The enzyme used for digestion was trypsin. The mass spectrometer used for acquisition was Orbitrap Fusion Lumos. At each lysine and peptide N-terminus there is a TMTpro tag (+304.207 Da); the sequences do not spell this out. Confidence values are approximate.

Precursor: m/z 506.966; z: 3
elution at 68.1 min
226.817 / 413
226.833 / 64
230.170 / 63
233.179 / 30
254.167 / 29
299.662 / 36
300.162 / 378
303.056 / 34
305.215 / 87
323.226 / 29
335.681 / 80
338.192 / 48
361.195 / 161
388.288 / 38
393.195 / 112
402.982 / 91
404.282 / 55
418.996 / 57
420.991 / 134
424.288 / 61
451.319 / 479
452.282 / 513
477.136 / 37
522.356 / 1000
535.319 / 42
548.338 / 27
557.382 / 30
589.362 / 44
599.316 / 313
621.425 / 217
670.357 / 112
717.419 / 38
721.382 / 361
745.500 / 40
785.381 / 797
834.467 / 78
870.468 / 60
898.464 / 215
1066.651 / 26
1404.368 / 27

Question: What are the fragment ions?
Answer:
305.22: whole tag
424.29: a1+
451.32: y1+
452.28: b1+
522.36: y2+
535.32: b2-CH4SO+
599.32: b2+
621.43: y3+
670.36: b3+
721.38: b4-CH4SO+
785.38: b4+
834.47: b5-CH4SO+
870.47: a5+
898.46: b5+

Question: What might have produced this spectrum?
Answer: FM(+15.99)ADLVAK (very strong)

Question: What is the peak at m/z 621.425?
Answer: m/z 621.425 corresponds to y3+, i.e. the last 3 residues (VAK), charge 1+.